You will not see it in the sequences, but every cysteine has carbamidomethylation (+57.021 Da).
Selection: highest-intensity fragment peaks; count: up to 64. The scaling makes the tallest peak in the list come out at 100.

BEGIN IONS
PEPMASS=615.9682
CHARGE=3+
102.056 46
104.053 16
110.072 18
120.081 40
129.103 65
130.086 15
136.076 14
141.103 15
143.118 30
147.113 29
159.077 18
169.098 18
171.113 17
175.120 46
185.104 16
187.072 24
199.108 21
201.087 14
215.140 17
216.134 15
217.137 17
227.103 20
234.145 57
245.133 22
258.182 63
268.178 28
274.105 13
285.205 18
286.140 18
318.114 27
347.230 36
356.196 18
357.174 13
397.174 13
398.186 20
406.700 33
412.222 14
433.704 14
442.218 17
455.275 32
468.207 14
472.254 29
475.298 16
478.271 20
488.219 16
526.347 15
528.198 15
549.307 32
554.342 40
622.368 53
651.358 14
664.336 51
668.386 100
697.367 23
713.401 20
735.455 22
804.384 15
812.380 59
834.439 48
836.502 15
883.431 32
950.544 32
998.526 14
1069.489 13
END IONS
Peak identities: 147.113 -> y(1); 234.145 -> y(2); 347.230 -> y(3); 478.271 -> y(4); 549.307 -> y(5); 664.336 -> y(6); 834.439 -> y(8); 285.205 -> b(2); 697.367 -> b(6); 406.700 -> b(7) 2+; 883.431 -> b(8); 442.218 -> b(8) 2+; 1069.489 -> b(10); 129.103 -> y(1)-H2O; 130.086 -> y(1)-NH3; 216.134 -> y(2)-H2O; 268.178 -> b(2)-NH3; 398.186 -> b(7)-NH3 2+; 433.704 -> b(8)-NH3 2+; 286.140 -> internal GLD; 318.114 -> internal DAM; 528.198 -> internal PAEDD; 102.056 -> imm E; 104.053 -> imm M
Possible identities:
  KRPAEDDAEGLDAMISK (prob. 0.90)
Cleavages seen: 12 of 16
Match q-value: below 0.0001
Organism: Neurospora crassa

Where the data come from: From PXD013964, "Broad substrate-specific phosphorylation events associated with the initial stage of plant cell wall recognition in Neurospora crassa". Species: Neurospora crassa. The sample: strain: FGSC 2489; genotype: wild type; medium: Vogel's salts, pre-grown on 2% sucrose; treatment: cellobiose; dose: 0.5%; time: 2 minute. Digested with trypsin. The measurements were made on Q Exactive.